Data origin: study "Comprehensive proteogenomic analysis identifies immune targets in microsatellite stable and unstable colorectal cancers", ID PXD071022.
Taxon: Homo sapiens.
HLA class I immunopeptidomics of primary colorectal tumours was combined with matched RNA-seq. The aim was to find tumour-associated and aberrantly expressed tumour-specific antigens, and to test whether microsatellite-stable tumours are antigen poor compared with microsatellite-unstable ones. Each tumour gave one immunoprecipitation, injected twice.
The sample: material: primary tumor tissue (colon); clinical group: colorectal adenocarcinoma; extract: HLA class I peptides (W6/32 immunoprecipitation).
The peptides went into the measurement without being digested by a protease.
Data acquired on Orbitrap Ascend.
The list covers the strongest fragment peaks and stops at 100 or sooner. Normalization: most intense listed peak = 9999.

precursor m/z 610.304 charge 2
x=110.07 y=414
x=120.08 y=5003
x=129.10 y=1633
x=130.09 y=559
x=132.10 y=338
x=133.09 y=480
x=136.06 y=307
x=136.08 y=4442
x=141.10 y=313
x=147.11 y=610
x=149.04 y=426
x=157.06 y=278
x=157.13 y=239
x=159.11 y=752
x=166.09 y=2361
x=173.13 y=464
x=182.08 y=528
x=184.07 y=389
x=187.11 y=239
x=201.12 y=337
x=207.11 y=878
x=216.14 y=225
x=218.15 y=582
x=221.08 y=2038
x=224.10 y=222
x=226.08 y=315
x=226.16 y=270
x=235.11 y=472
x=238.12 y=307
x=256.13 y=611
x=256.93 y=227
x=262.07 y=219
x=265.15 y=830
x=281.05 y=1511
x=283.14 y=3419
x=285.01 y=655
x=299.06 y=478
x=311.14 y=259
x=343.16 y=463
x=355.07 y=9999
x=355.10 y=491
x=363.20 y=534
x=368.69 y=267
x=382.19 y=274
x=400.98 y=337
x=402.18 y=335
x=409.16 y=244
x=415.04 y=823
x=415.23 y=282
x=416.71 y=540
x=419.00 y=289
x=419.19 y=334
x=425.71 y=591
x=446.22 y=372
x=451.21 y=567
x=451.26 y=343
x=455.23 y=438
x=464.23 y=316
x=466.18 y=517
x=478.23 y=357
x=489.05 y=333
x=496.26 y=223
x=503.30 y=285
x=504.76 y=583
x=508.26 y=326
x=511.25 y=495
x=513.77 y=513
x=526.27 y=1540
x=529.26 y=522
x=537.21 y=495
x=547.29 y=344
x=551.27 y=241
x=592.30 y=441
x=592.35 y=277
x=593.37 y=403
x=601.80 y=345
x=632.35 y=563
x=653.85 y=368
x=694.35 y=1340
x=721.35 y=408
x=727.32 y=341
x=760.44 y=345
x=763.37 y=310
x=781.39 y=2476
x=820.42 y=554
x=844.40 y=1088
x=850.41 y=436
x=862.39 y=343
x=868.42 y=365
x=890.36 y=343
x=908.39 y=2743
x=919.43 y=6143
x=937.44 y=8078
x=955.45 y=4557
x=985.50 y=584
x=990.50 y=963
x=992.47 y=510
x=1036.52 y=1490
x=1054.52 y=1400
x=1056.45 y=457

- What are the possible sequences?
  FSKYPASSSVF - very strong, 99%

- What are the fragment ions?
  {"imm(F)": 120.08, "imm(Y)": 136.08, "int. SV-CO": 159.11, "y1": 166.09, "int. SV": 187.11, "a2": 207.11, "int. SK": 216.14, "b2": 235.11, "int. PAS-H2O": 238.12, "int. PAS": 256.13, "y2": 265.15, "int. PASS": 343.16, "b3": 363.20, "b7-H2O²⁺": 382.19, "int. YPAS": 419.19, "b8-H2O²⁺": 425.71, "b9²⁺": 478.23, "b4-H2O": 508.26, "b4": 526.27, "int. PASSSV": 529.26, "precursor-NH3²⁺": 601.80, "b7-H2O": 763.37, "b7": 781.39, "b8-H2O": 850.41, "b8": 868.42, "b9-H2O": 937.44, "b9": 955.45, "y9": 985.50, "b10-H2O": 1036.52, "b10": 1054.52}

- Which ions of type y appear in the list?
  y1, y2 and y9.